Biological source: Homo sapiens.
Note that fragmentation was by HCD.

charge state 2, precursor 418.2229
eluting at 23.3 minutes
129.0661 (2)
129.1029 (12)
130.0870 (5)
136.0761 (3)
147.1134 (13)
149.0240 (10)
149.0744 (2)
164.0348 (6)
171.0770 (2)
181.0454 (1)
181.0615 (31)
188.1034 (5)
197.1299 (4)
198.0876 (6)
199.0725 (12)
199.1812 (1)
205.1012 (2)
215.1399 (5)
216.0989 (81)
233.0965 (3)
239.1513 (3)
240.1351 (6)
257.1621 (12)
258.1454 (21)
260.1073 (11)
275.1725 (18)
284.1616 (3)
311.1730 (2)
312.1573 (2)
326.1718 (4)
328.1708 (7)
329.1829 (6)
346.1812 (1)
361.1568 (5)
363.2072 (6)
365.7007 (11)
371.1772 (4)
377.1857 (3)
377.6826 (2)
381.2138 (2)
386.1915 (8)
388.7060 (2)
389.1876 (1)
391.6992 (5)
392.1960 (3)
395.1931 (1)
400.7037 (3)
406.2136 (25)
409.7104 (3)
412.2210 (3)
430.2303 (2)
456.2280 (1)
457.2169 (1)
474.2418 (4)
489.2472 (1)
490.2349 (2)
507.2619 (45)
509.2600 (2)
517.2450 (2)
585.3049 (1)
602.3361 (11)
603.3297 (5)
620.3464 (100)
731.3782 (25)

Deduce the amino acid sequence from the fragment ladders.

With m/z 418.2229 and charge 2+, the precursor has a neutral mass of 834.431 Da.

y ladder from the C-terminus, baseline water + proton = 19.018:
y1 147.1134: +128.0956 = K
y2 275.1725: +128.0591 = Q
y3 406.2136: +131.0411 = M
y4 507.2619: +101.0483 = T
y5 620.3464: +113.0845 = L/I
Subtracting the last y ion from MH+: 215.09 = possibly N + T, or Q + S

b series, read from the N-terminus, beginning at a proton (1.007):
b2 216.0989: +215.0916 = possibly N + T, or Q + S
b3 329.1829: +113.0840 = L/I
b4 430.2303: +101.0474 = T
MH+ minus water minus the last b ion: 387.20 = an open gap

Sequence with mass gaps: [215.0916]LTMQK. L is written for L/I.

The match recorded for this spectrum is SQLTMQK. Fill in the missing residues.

The gap of 215.0916 is SQ, calculated 215.091.
Total: 834.427 Da calculated, 834.431 Da from the precursor.

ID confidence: 99%
Peak annotations: 620.3464 [y5]; 216.0989 [b2]; 507.2619 [y4]; 731.3782 [y6-NH3]; 406.2136 [y3]; 258.1454 [y2-NH3]; 275.1725 [y2]; 147.1134 [y1]; 199.0725 [b2-NH3]; 129.1029 [y1-H2O]; 257.1621 [y2-H2O]; 365.7007 [y6-H2O++]; 260.1073 [internal MQ]; 602.3361 [y5-H2O]; 328.1708 [internal LTM-H2O]; 329.1829 [b3]; 198.0876 [b2-H2O]; 130.0870 [y1-NH3]; 188.1034 [a2]; 361.1568 [internal TMQ]; 215.1399 [internal LT]; 474.2418 [internal QLTM]; 197.1299 [internal LT-H2O]; 409.7104 [p-NH3++]; 233.0965 [internal TM]; 412.2210 [b4-H2O]; 490.2349 [y4-NH3]; 205.1012 [internal TM-CO]; 311.1730 [b3-H2O]; 430.2303 [b4]; 312.1573 [b3-NH3]; 489.2472 [y4-H2O]; 389.1876 [y3-NH3]; 346.1812 [internal LTM]